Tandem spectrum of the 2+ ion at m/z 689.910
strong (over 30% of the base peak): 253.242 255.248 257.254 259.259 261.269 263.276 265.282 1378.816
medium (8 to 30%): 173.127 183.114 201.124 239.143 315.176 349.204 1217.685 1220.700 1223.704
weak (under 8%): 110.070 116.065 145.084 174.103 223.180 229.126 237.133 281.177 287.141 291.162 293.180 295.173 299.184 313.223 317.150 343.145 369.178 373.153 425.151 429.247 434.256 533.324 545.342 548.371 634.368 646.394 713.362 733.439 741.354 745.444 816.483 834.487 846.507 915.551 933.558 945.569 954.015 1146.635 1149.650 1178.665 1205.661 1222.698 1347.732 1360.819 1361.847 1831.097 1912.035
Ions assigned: y5 at 545.342, y6 +T at 646.394, y7 +V at 745.444, y8 +T at 846.507, y9 +V at 945.569, b1 +(+304.21)-E at 434.256, b2 +V at 533.324, b3 +T at 634.368, b4 +V at 733.439, b5 +T at 834.487, b6 +V at 933.558, y3-H2O at 315.176, y4-NH3 at 429.247, b5-H2O at 816.483, b6-H2O at 915.551, parent at 1378.816
Best hit: (+304.21)-EVTVTVLASR
Confidence: very likely, 90%
Lower-ranked matches: nothing close
Mods: a TMTpro tag on the N-terminus
Calculated monoisotopic mass: 1377.8152 Da
Explained intensity: 18%
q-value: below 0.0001
Taxon: Cricetulus griseus
Order not shown by the fragments: L7-R10

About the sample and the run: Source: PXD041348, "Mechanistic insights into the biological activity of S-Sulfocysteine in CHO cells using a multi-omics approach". The sample is from Cricetulus griseus. Sample details: run type: fraction series; strain: CHO-K1 GS; material: cells; extract: tryptic peptides, high pH reversed-phase fraction; fraction: fraction 3. Protease: trypsin. Spectra were acquired on timsTOF Pro.